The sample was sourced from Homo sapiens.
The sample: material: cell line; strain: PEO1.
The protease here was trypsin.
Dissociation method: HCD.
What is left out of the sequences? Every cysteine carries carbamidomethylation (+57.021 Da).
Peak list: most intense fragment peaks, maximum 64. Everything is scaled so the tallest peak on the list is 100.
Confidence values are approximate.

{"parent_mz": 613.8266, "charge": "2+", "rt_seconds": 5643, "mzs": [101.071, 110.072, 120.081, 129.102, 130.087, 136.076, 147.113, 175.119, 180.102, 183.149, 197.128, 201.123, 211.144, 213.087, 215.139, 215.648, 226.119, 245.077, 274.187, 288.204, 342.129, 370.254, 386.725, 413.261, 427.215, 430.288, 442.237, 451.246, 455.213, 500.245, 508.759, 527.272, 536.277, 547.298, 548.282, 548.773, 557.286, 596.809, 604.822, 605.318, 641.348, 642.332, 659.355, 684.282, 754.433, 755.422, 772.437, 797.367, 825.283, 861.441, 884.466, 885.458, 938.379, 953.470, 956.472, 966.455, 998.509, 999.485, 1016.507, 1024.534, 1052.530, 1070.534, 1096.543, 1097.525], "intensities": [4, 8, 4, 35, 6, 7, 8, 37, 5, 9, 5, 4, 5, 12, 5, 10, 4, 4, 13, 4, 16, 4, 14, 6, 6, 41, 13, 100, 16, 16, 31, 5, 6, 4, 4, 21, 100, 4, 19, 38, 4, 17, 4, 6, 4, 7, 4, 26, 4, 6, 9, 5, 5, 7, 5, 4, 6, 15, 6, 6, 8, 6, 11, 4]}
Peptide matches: {"IPDEINDRVR": "very high, 99%"}
Monoisotopic mass: 1225.6415 Da | Mass error: -2.3 ppm | Share of listed intensity explained: 79% | Cleavages seen: 8 of 9 | Protein match: Programmed cell death protein 10 (PDCD10, Q9BUL8) | Species: Homo sapiens | Measured neutral mass: 1225.639 Da
Interpreted peaks: y1 175.119, a2 183.149, b2 211.144, internal PD 213.087, internal DE 245.077, y2 274.187, internal PDE 342.129, y6^2 386.725, y3-NH3 413.261, a4 427.215, y3 430.288, y7-H2O^2 442.237, y7^2 451.246, b4 455.213, y8-NH3^2 500.245, y8^2 508.759, y9-H2O^2 548.282, y9-NH3^2 548.773, y9^2 557.286, p-H2O^2 604.822, p-NH3^2 605.318, y5-H2O 641.348, y5-NH3 642.332, y5 659.355, internal PDEIND 684.282, y6-H2O 754.433, y6-NH3 755.422, y6 772.437, b7 797.367, y7-NH3 884.466, b8 953.470, y8-H2O 998.509, y8-NH3 999.485, y8 1016.507, b9 1052.530, y9-NH3 1096.543